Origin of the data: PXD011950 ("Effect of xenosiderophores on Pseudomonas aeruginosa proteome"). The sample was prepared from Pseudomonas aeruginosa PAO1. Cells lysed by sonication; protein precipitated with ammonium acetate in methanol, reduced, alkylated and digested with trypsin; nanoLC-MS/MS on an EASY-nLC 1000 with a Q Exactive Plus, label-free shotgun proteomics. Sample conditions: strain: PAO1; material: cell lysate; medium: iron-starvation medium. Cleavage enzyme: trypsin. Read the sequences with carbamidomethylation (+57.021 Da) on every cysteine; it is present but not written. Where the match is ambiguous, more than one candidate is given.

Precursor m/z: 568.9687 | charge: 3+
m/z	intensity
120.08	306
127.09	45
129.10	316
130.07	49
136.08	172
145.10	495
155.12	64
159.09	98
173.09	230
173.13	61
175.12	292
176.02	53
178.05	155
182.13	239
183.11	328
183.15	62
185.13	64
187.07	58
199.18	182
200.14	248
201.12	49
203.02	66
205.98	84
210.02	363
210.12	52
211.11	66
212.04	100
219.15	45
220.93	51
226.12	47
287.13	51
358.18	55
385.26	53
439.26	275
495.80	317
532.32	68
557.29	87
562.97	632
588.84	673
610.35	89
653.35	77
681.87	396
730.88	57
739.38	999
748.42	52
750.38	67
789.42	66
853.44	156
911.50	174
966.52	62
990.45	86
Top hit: QVDGEWLAQHRPLR
P(correct): 0.99
Could also be: none close
Modifications: none
Chemical formula: C75H117N25O21
Precursor mass error: -0.8 ppm
Share of listed intensity explained: 49%
Backbone bonds with an ion: 8 of 13
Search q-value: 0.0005
Protein: PvdL (pvdL, Q9I157)
Position in protein: 2847-2860
Species: Pseudomonas aeruginosa
Stretches of unproven order: Q1-V2, A8-R11, P12-L13
Peaks accounted for: 159.09 -> immonium W | 175.12 -> y1 | 185.13 -> LA internal | 187.07 -> GE internal | 200.14 -> a2 | 210.12 -> b2-H2O | 211.11 -> b2-NH3 | 385.26 -> y3 | 439.26 -> y7(2+) | 495.80 -> y8(2+) | 562.97 -> parent-H2O(3+) | 588.84 -> y9(2+) | 653.35 -> y10(2+) | 681.87 -> y11(2+) | 730.88 -> y12-NH3(2+) | 739.38 -> y12(2+)